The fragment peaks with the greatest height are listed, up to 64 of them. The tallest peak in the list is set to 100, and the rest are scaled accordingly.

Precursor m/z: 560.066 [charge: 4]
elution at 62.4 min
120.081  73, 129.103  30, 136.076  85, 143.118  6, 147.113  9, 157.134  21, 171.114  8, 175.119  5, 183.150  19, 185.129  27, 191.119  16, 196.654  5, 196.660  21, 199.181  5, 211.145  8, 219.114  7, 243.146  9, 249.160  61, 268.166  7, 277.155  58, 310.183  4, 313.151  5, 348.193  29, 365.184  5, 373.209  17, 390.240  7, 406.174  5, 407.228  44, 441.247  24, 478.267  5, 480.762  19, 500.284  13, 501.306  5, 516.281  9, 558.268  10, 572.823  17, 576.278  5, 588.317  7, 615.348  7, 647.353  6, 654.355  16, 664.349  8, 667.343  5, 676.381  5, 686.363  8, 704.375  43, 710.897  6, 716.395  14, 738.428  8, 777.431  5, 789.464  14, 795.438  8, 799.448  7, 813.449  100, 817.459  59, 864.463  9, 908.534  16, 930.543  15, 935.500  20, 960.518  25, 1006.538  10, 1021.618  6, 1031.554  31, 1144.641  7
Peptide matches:
- KIGSGGFGLIYLAFPTNKPEK: firm
PTMs: none; Cleavages seen: 14 of 20; Residues the ladder does not order: K1-G6, P19-E20
Fragment annotation:
120.081  73 [immonium F], 129.103  30 [y1-H2O], 136.076  85 [immonium Y], 143.118  6 [internal-IG-CO], 147.113  9 [y1], 157.134  21 [internal-LA-CO], 171.114  8 [internal-IG], 175.119  5 [?], 183.150  19 [?], 185.129  27 [internal-LA], 191.119  16 [internal-AF-CO], 196.654  5 [?], 196.660  21 [?], 199.181  5 [?], 211.145  8 [?], 219.114  7 [internal-AF], 243.146  9 [internal-NK], 249.160  61 [internal-IY-CO], 268.166  7 [?], 277.155  58 [internal-IY], 310.183  4 [?], 313.151  5 [internal-PTN], 348.193  29 [internal-YLA], 365.184  5 [?], 373.209  17 [y3], 390.240  7 [internal-LIY], 406.174  5 [?], 407.228  44 [y7²⁺], 441.247  24 [internal-PTNK], 478.267  5 [?], 480.762  19 [y8²⁺], 500.284  13 [b6], 501.306  5 [y4], 516.281  9 [y9²⁺], 558.268  10 [?], 572.823  17 [y10²⁺], 576.278  5 [?], 588.317  7 [?], 615.348  7 [y5], 647.353  6 [b7], 654.355  16 [y11²⁺], 664.349  8 [?], 667.343  5 [internal-PTNKPE], 676.381  5 [a8], 686.363  8 [b8-H2O], 704.375  43 [b8], 710.897  6 [y12²⁺], 716.395  14 [y6], 738.428  8 [?], 777.431  5 [?], 789.464  14 [a9], 795.438  8 [y7-H2O], 799.448  7 [b9-H2O], 813.449  100 [y7], 817.459  59 [b9], 864.463  9 [?], 908.534  16 [?], 930.543  15 [b10], 935.500  20 [?], 960.518  25 [y8], 1006.538  10 [?], 1021.618  6 [?], 1031.554  31 [y9], 1144.641  7 [y10]

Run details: Origin (species): Homo sapiens. Sample details: strain: HEK293; material: cells; fraction: 14. The protease used was trypsin. For these spectra the fragmentation method was HCD.